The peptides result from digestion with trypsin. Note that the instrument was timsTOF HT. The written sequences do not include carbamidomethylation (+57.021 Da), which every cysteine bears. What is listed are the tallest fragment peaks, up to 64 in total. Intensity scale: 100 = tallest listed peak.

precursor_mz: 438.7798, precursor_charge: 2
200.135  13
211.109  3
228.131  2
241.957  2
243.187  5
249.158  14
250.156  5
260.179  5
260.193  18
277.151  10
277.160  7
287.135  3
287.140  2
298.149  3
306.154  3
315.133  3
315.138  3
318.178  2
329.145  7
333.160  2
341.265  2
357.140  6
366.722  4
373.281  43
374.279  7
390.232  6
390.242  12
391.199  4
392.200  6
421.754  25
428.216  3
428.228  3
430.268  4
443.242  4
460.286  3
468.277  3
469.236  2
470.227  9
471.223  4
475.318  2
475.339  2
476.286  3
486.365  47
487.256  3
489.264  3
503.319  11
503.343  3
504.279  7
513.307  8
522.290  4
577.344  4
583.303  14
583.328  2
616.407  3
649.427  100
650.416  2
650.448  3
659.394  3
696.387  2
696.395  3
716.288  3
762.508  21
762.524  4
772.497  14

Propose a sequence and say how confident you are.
{"NLYLLLK": "98%"}

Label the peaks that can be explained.
649.427: y5, 486.365: y4, 373.281: y3, 762.508: y6, 260.193: y2, 503.319: int. LYLL, 504.279: b4, 391.199: b3, 430.268: p-NH3(2+), 476.286: a4, 211.109: b2-NH3, 487.256: b4-NH3, 228.131: b2

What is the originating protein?
Response regulator (NEF87_001210, A0ABY6HN35), residues 124 to 130.

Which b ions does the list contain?
b2, b3 and b4.

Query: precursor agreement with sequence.
Using the theoretical m/z of 438.7813, one obtains an error of -3.4 ppm.

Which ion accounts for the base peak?
m/z 649.427, ion y5, the last 5 residues (YLLLK), charge 1+.